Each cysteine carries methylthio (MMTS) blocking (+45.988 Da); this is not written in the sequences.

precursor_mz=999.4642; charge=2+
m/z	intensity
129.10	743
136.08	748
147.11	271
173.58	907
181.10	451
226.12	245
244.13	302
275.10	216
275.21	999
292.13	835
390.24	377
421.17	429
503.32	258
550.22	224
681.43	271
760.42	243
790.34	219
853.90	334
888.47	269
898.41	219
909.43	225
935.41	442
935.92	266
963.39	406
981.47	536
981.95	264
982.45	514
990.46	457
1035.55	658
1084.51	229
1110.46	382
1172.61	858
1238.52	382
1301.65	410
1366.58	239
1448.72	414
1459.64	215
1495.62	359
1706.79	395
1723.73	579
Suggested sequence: YQEEFEHFQQELDKK [very strong, 99%]
Formula: C90H128N22O30 | Error: -1.4 ppm | Matched intensity: 69% | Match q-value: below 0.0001 | Protein: Protein ERGIC-53 (Lman1, Q9D0F3) | Observed mass: 1996.914 Da | Residues the ladder does not order: Y1-Q2
Peak labels:
ion	m/z
y1-H2O	129.10
imm Y	136.08
y1	147.11
internal-DK	244.13
b2-NH3	275.10
y2	275.21
b2	292.13
y3	390.24
b3	421.17
y4	503.32
b4	550.22
y6	760.42
y13²⁺	853.90
y7	888.47
y14-NH3²⁺	909.43
b7	963.39
parent-H2O²⁺	990.46
y8	1035.55
b8	1110.46
y9	1172.61
b9	1238.52
y10	1301.65
b10	1366.58
y11	1448.72
b11	1495.62
b13	1723.73

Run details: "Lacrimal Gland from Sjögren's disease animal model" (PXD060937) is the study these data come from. The origin of the sample is Mus musculus. Experimental condition: material: lacrimal gland; strain: BALB/c; health: healthy control; time: 38 weeks of age; extract: urea lysate, S-Trap tryptic digest. Enzymatic digestion was performed using trypsin. Acquisition details: instrument Orbitrap Fusion ETD, fragmentation HCD.